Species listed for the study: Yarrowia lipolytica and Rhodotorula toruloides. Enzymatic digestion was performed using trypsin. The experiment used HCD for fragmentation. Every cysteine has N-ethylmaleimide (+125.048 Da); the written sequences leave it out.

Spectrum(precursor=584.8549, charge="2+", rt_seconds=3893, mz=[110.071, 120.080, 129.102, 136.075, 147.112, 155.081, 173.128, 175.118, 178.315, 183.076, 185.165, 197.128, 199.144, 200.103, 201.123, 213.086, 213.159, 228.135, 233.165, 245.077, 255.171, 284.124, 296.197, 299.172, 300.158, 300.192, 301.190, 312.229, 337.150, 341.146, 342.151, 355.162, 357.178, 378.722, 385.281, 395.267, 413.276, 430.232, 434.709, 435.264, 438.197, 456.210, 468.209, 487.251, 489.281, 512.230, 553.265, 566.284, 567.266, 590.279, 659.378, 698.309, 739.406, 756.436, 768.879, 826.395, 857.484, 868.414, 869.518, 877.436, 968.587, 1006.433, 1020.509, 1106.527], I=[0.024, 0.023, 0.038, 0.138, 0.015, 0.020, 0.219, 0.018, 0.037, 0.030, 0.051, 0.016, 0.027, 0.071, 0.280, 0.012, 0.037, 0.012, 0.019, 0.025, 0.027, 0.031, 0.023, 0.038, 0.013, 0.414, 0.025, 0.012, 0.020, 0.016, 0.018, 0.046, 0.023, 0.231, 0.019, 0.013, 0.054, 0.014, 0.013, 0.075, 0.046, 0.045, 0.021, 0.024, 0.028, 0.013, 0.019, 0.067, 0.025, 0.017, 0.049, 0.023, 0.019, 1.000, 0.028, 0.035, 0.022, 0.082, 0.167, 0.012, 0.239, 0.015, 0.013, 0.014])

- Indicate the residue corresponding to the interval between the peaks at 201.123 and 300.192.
  The spacing of 99.069 matches valine (V), whose residue mass is 99.068.

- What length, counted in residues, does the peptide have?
  11 residues.

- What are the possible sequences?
  TVVLPGLVNTR
Confidence in the match: very strong
Alternative assignments: nothing close

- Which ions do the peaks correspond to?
  int(PG) at 155.081; a2 at 173.128; y1 at 175.118; int(VL-CO) at 185.165; int(VV) at 199.144; b2 at 201.123; int(VL) at 213.159; b3 at 300.192; int(VVL) at 312.229; y7 2+ at 378.722; a4 at 385.281; b4-H2O at 395.267; b4 at 413.276; y8 2+ at 435.264; y4 at 489.281; y6 at 659.378; y7-NH3 at 739.406; y7 at 756.436; y8 at 869.518; y9 at 968.587

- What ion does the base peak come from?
  The ion y7 accounts for m/z 756.436: the last 7 residues (PGLVNTR), charge 1+.